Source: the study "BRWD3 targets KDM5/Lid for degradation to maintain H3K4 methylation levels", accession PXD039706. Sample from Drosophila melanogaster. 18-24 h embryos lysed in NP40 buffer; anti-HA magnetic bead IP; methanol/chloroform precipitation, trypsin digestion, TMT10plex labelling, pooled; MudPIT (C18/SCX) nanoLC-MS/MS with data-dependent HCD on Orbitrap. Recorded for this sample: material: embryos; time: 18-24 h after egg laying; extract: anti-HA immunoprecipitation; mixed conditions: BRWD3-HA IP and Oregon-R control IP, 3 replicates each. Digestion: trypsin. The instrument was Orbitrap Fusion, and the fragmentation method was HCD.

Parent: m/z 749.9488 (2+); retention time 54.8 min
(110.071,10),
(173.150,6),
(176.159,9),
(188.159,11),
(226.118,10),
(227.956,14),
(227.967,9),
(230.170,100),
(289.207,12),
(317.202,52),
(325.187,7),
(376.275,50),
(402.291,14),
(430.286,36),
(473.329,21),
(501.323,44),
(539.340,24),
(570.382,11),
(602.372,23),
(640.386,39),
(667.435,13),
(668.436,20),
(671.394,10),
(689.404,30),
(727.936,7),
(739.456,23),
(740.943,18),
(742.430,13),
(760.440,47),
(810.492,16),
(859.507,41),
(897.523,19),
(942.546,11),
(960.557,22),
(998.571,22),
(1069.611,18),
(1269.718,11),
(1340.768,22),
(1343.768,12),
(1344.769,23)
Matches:
  [TMT6plex]-SIATSAVTYK[TMT6plex]: confident, 99%
Mods: a TMT 6/10/11-plex tag on the N-terminus and a TMT 6/10/11-plex tag on K10
Formula: C62[13C]8H117N13[15N]2O20
Intensity explained: 78%
Bond coverage: 9 of 9
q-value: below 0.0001
Order not fixed by the main ion series: none
Ion assignments: 230.170 = tag ion, 289.207 = a1, 317.202 = b1, 376.275 = y1, 402.291 = a2, 430.286 = b2, 473.329 = a3, 501.323 = b3, 539.340 = y2, 602.372 = b4, 640.386 = y3, 671.394 = b5-H2O, 689.404 = b5, 739.456 = y4, 740.943 = p-H2O 2+, 742.430 = b6-H2O, 760.440 = b6, 810.492 = y5, 859.507 = b7, 897.523 = y6, 942.546 = b8-H2O, 960.557 = b8, 998.571 = y7, 1069.611 = y8